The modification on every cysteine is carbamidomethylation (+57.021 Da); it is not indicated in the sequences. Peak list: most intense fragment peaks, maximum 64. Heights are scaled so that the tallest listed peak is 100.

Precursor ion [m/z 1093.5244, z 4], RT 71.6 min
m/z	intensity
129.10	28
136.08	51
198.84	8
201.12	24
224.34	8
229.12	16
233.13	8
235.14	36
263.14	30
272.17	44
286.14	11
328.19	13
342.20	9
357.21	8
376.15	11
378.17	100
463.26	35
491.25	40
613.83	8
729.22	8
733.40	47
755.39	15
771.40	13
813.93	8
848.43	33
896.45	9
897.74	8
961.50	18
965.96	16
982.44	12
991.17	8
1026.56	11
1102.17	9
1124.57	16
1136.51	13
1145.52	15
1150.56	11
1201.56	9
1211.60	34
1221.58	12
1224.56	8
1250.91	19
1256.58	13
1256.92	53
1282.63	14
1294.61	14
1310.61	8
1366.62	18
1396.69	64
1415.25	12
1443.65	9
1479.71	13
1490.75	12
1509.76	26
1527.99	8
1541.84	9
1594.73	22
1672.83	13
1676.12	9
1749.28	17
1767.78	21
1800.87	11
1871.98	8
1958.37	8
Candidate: YVDILPYDYNRVELSEIN(+0.98)GDAGSNYINASYIDGFKEPR [0.85] / something unlisted [0.15]
Molecular formula: C196H288N48O66 | Calculated monoisotopic mass: 4370.0655 Da | Precursor mass error: +0.7 ppm | Backbone bonds with an ion: 16 of 37 | Protein match: Receptor-type tyrosine-protein phosphatase C (PTPRC, P08575) | Residues: 683-720
Assigned peaks: Imm-Y (136.08); internal LS (201.12); internal DI (229.12); a2 (235.14); b2 (263.14); y2 (272.17); internal IN(+0.98)G (286.14); internal VDI (328.19); internal DIL (342.20); internal PYD (376.15); b3 (378.17); a4 (463.26); b4 (491.25); y6 (733.40); y13++ (755.39); y7 (848.43); y8 (961.50); y17++ (965.96); y9 (1124.57); y21-NH3++ (1136.51); y22++ (1201.56); y10 (1211.60); b10 (1256.58); y11 (1282.63); y12 (1396.69); y13 (1509.76); y14 (1672.83)

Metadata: The origin of the sample is Homo sapiens. Experimental condition: clinical group: histologically normal; time: adult; material: natural killer cells; extract: basic reversed-phase peptide fractionation; method: basic reversed-phase fractionation, LTQ Orbitrap Elite; fraction: 01. Digestion enzyme: trypsin. MS2 fragmentation method: HCD.